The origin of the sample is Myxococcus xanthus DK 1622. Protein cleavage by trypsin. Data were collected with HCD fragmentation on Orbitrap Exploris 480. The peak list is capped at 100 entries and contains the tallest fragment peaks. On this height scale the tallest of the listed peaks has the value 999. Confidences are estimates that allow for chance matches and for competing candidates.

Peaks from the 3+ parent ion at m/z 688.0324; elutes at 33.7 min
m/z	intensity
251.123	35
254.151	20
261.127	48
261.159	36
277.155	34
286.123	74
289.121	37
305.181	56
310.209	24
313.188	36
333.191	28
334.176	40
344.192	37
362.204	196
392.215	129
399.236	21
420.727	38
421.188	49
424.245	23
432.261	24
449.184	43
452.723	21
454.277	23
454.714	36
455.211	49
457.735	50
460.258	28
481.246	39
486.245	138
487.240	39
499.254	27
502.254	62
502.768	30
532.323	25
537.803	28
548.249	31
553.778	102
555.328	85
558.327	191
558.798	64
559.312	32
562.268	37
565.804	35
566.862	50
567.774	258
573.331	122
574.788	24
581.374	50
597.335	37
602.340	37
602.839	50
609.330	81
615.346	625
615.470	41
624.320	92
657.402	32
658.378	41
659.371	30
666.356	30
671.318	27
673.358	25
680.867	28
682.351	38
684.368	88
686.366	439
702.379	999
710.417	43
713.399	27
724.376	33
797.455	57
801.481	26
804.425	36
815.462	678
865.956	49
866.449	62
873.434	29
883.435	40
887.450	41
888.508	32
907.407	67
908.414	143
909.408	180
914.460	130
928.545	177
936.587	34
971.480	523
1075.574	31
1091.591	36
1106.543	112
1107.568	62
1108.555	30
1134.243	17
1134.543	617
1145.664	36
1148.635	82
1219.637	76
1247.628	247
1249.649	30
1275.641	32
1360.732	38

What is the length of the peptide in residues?
It contains 20 residues.

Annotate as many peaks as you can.
y3 305.181
y4 362.204
y6 558.327
y7 615.346
y8 702.379
y9 815.462
y10 928.545
y12 1148.635
b5 555.328
b6 686.366
b7 2+ 392.215
b8 914.460
b8 2+ 457.735
b9 971.480
b9 2+ 486.245
b10 1134.543
b10 2+ 567.774
b11 1247.628
b11 2+ 624.320
b12 1360.732
b12 2+ 680.867
b13 2+ 724.376
y4-H2O 344.192
y7-H2O 597.335
y8-H2O 684.368
y9-H2O 797.455
y9-H2O 2+ 399.236
y11-NH3 2+ 537.803
a10 1106.543
a11 1219.637
p-NH3 3+ 682.351
int. GPV 254.151
int. YL 277.155
int. PMG 286.123
int. GYL 334.176
int. PMGY 449.184
int. PMGYL 562.268

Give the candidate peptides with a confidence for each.
GRLEVMPMGYLLSGPVGTGK 0.99